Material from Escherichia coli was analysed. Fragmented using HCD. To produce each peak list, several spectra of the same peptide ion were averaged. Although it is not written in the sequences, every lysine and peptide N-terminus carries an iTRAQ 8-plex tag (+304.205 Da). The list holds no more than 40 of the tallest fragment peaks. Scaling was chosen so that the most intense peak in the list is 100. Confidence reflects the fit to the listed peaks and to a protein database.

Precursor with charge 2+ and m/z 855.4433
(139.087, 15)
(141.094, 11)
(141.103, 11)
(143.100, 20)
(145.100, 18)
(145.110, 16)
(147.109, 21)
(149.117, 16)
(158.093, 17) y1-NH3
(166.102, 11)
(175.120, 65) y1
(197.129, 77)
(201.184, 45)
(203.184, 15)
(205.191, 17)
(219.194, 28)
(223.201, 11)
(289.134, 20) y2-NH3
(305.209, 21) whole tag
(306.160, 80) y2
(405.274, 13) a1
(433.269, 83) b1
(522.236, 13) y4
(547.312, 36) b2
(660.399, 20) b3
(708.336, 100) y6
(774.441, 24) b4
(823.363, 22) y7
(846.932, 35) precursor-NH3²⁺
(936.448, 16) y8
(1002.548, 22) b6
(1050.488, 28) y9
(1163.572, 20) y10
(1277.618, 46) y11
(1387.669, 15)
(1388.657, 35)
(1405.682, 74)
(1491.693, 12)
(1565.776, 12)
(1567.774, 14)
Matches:
1. QNLNIDSVSEMR: 0.99
Modifications: only the fixed ones
Chemical formula: C63[13C]7H120N21[15N]O25S
Calculated monoisotopic mass: 1708.8721 Da
Backbone bonds with an ion: 9 of 11
Protein: NADH-quinone oxidoreductase subunit K (nuoK, P0AFE4)
Order taken from the database: S7-V8, S9-E10